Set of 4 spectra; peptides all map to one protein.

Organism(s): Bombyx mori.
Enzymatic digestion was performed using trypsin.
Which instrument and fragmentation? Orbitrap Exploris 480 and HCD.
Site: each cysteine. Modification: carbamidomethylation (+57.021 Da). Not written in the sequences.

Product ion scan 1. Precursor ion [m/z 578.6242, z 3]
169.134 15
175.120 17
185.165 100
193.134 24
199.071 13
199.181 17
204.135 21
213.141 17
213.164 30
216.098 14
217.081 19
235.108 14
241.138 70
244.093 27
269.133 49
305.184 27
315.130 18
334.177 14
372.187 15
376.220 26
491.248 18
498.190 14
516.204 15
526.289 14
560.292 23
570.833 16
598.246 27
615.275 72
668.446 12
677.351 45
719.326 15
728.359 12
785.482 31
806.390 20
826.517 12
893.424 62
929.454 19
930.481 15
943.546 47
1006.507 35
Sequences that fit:
#1 NEASNVILSEVSDATGK | 99%
Fragment ions:
204.135,y2
305.184,y3
376.220,y4
491.248,y5
677.351,y7
806.390,y8
893.424,y9
1006.507,y10
244.093,b2
315.130,b3
516.204,b5
615.275,b6
728.359,b7
598.246,b6-NH3
216.098,a2
199.071,int(SE-H2O)
217.081,int(SE)
372.187,int(ASNV)

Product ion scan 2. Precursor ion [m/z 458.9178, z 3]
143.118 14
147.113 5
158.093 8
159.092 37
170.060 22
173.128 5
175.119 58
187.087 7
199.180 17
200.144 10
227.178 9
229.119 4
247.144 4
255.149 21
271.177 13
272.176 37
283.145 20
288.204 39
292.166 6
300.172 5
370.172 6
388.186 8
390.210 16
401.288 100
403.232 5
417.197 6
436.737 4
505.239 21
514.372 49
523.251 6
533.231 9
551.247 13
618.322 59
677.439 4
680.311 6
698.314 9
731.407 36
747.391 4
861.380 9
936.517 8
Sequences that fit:
#1 FYKGDSYIILR | 99%
Fragment ions:
175.119,y1
288.204,y2
401.288,y3
514.372,y4
677.439,y5
936.517,y8
698.314,b6
861.380,b7
158.093,y1-NH3
271.177,y2-NH3
680.311,b6-H2O
283.145,a2
199.180,int(II-CO)
227.178,int(II)
292.166,int(YK)
388.186,int(KGDS)
Probably mixed in: WLLDNTR, charge 2, m/z 459.25; its peaks: b2 300.172, y3 390.210, y4 505.239, y5 618.322, y6 731.407

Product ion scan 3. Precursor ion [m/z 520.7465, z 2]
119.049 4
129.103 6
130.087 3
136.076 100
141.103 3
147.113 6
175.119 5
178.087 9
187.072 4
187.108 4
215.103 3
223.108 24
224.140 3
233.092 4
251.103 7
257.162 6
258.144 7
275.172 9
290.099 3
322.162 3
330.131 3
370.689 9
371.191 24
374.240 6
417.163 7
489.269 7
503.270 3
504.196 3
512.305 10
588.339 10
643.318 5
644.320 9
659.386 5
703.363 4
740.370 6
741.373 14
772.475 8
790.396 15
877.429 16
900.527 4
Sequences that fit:
#1 YSSDVDVQK | 90%
Fragment ions:
147.113,y1
275.172,y2
374.240,y3
489.269,y4
588.339,y5
703.363,y6
790.396,y7
877.429,y8
251.103,b2
129.103,y1-H2O
130.087,y1-NH3
257.162,y2-H2O
258.144,y2-NH3
233.092,b2-H2O
223.108,a2
187.108,int(DV-CO)
215.103,int(DV)
290.099,int(SSD)
330.131,int(DVD)
417.163,int(SDVD)
136.076,Y immonium

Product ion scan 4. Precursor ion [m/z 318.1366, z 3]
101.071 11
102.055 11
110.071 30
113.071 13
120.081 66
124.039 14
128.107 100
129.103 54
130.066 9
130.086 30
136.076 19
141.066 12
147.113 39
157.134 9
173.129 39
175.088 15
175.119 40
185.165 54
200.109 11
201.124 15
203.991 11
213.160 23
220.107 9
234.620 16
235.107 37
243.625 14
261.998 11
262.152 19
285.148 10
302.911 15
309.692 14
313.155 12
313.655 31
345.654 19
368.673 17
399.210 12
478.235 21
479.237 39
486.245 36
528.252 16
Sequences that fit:
#1 DFGM(+15.99)SHSR | 99%
Fragment ions:
175.119,y1
262.152,y2
399.210,y3
200.109,y3++
486.245,y4
243.625,y4++
345.654,y6++
234.620,y4-H2O++
313.655,y6-CH4SO++
235.107,a2
110.071,H immonium
120.081,F immonium

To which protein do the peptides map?
Gelsolin-like domain-containing protein (A0A8R2HNI6).

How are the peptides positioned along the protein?
FYKGDSYIILR (79-89), YSSDVDVQK (254-262), NEASNVILSEVSDATGK (290-306), DFGMSHSR (392-399).

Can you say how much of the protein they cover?
45 of the 401 residues, or 11%.